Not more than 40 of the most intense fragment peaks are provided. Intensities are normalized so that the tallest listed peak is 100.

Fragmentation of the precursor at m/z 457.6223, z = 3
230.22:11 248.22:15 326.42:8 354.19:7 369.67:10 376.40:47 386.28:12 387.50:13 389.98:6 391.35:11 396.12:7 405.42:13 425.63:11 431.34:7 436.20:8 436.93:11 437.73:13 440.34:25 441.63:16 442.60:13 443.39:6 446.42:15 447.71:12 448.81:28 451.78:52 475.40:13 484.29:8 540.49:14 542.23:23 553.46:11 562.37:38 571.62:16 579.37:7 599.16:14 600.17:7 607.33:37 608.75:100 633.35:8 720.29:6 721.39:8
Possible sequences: {"[TMT6plex]-RAPPSASVK[TMT6plex]": "99%"}
Monoisotopic mass: 1369.8447 Da; Error: +0.2 ppm; Backbone bonds with an ion: 6 of 8; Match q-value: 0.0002; Source protein: U4/U6.U5 tri-snRNP-associated protein 1 (PAPYR_5853, A0ABQ8UGU2); Organism: Paratrimastix pyriformis; Residues whose order the peaks leave open: A2-P4
Matched peaks: 326.42: b4++; 369.67: b5++; 376.40: y1+; 386.28: b1+; 405.42: b6++; 448.81: b7++ or y7-H2O++; 451.78: precursor-H2O+++; 475.40: y2+; 484.29: y8-H2O++; 562.37: y3+; 633.35: y4+

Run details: Sample species: Paratrimastix pyriformis. Sample conditions: material: cells; tmt channels: differential centrifugation subcellular fractions (LOPIT). The digesting enzyme was trypsin. Tandem mass spectra were obtained on Orbitrap Fusion by means of CID fragmentation. Fragments were measured at unit resolution, so match them within 0.5 m/z.